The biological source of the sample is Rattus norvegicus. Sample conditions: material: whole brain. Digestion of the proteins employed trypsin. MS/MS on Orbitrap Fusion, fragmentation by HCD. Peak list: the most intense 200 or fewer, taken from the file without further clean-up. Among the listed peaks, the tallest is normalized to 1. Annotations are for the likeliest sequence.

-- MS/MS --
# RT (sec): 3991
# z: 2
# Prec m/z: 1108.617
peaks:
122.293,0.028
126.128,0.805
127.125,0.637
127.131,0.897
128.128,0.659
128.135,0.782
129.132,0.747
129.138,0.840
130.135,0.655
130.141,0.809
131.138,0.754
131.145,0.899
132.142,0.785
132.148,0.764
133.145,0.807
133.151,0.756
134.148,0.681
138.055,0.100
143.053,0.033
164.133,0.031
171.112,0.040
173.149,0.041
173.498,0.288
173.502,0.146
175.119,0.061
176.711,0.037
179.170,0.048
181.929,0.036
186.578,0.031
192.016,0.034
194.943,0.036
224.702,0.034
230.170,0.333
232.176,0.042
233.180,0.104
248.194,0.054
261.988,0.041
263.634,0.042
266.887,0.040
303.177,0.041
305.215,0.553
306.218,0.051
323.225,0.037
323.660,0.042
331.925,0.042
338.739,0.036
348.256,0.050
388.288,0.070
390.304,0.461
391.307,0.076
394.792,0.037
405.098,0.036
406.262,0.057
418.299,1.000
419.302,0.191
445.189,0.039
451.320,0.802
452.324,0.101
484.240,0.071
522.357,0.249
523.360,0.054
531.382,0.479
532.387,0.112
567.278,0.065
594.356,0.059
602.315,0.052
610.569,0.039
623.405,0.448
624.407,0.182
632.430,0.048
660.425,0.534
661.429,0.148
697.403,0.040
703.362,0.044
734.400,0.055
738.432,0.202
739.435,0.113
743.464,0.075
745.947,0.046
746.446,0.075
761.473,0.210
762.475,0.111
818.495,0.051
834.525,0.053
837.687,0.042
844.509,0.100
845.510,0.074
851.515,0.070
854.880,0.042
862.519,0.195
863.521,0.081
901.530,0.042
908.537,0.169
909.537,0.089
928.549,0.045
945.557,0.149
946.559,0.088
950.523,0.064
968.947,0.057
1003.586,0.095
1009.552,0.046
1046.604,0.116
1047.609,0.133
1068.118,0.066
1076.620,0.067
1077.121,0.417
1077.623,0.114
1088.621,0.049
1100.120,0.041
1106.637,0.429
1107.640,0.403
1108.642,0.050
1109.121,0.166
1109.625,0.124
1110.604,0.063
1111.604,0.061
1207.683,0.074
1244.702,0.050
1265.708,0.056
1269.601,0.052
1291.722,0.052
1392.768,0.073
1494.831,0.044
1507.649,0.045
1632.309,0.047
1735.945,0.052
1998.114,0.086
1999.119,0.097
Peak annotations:
ion	m/z
b_1+	418.299
reporter	131.145
reporter	127.131
reporter	129.138
reporter	130.141
reporter	133.145
reporter	126.128
y_1+	451.320
reporter	132.142
reporter	128.135
reporter	132.148
reporter	133.151
reporter	131.138
reporter	129.132
reporter	134.148
reporter	128.128
reporter	130.135
reporter	127.125
intact tag	305.215
b_3+	660.425
b_2+	531.382
a_1+	390.304
y_3+	623.405
y_8+	1106.637
y_8+ 13C	1107.640
y_2+	522.357
b_4+	761.473
y_4+	738.432
b_5+	862.519
b_1+ 13C	419.302
y_3+ 13C	624.407
y_6+	908.537
b_6-CH4SO+	945.557
b_3+ 13C	661.429
b_7-CH4SO+ 13C	1047.609
b_7-CH4SO+	1046.604
y_4+ 13C	739.435
b_2+ 13C	532.387
b_4+ 13C	762.475
y_1+ 13C	452.324
b_5-H2O+	844.509
y_6+ 13C	909.537
b_6-CH4SO+ 13C	946.559
b_5+ 13C	863.521
a_1+ 13C	391.307
b_4-H2O+	743.464
b_5-H2O+ 13C	845.510
y_9+	1207.683
int PTGID	484.240
y_5+	851.515
parent-CH4SO++	1076.620
b_7+	1110.604
b_7+ 13C	1111.604
y_2+ 13C	523.360
a_5+	834.525
intact tag 13C	306.218
y_8+ 13C2	1108.642
b_9-CH4SO+	1244.702
y_8-H2O+	1088.621
a_3+	632.430
b_6+	1009.552
int GI	171.112
Potential peptides: {"(tmtpro)-ILETTM(ox)TPTGIDTAK(tmtpro)": "99%"}
Chemical formula: C84[13C]14H168N18[15N]4O32S; Monoisotopic mass: 2215.2267 Da; Matched intensity: 82%; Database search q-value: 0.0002; Protein match: Synergin gamma (Synrg, Q9JKC9); Residues: 404-418; Order not shown by the fragments: P8-T9